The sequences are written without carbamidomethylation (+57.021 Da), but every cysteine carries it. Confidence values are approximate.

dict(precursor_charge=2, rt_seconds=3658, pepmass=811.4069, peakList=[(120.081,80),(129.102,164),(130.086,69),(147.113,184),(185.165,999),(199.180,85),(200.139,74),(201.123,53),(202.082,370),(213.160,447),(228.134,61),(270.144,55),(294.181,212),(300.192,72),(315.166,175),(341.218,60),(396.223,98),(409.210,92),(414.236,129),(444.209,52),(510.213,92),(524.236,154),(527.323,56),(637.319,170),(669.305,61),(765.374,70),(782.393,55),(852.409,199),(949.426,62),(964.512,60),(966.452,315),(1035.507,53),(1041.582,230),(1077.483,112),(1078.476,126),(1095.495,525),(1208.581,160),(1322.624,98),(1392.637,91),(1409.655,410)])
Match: VISNIENSQLDDFK (prob. 0.99)
Theoretical neutral mass: 1620.7995 Da
Precursor error: -0.2 ppm
Bonds covered: 12 of 13
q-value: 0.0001
Source protein: ABC-type dipeptide/oligopeptide/nickel transport system, permease component (Ferpe_1460, H9UDD6)
Labelled peaks: [(120.081, "Imm-F"), (129.102, "y1-H2O"), (130.086, "y1-NH3"), (147.113, "y1"), (185.165, "a2"), (200.139, "int NI-CO"), (201.123, "int IS"), (202.082, "int SN"), (213.160, "b2"), (228.134, "int NI"), (294.181, "y2"), (300.192, "b3"), (315.166, "int ISN"), (396.223, "b4-H2O"), (409.210, "y3"), (414.236, "b4"), (444.209, "int SNIE"), (524.236, "y4"), (527.323, "b5"), (637.319, "y5"), (765.374, "y6"), (852.409, "y7"), (949.426, "y8-NH3"), (966.452, "y8"), (1077.483, "y9-H2O"), (1078.476, "y9-NH3"), (1095.495, "y9"), (1208.581, "y10"), (1322.624, "y11"), (1392.637, "y12-NH3"), (1409.655, "y12")]

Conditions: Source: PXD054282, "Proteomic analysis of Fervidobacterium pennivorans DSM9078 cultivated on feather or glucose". Sample organism: Fervidobacterium pennivorans DSM 9078. The sample: strain: DSM 9078; genome: CP003260. Protease: trypsin. The mass spectrometer used for acquisition was Orbitrap Exploris 480.